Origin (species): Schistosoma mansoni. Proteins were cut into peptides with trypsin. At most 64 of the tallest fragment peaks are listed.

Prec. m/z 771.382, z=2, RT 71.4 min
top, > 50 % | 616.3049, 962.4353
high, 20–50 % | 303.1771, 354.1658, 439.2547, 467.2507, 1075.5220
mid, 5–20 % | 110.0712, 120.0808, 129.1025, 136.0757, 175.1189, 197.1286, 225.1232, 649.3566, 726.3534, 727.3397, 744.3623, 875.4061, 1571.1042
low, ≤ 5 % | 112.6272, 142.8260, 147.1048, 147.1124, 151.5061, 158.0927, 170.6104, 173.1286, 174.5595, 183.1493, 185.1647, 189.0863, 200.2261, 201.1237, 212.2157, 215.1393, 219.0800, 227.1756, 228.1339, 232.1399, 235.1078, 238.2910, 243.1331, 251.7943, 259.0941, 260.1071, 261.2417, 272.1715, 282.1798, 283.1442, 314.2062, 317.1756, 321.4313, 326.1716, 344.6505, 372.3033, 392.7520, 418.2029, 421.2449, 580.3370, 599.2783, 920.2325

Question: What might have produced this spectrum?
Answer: (pyro)-QLEIISMQPTDAGR (99%)

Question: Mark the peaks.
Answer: y(1)-NH3 at 158.0927; internal IS-CO at 173.1286; y(1) at 175.1189; a(2) at 197.1286; internal IS at 201.1237; internal LE-CO at 215.1393; internal SM at 219.0800; b(2) at 225.1232; internal II at 227.1756; y(2) at 232.1399; internal LE at 243.1331; internal MQ at 260.1071; y(3) at 303.1771; internal IIS at 314.2062; a(3) at 326.1716; b(3) at 354.1658; y(4) at 418.2029; a(4) at 439.2547; b(4) at 467.2507; b(5) at 580.3370; y(6)-NH3 at 599.2783; y(6) at 616.3049; b(6)-H2O at 649.3566; y(7)-H2O at 726.3534; y(7)-NH3 at 727.3397; y(7) at 744.3623; y(8) at 875.4061; y(9) at 962.4353; y(10) at 1075.5220

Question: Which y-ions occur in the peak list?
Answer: y1, y2, y3, y4, y6, y7, y8, y9 and y10.

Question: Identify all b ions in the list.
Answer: b2, b3, b4 and b5.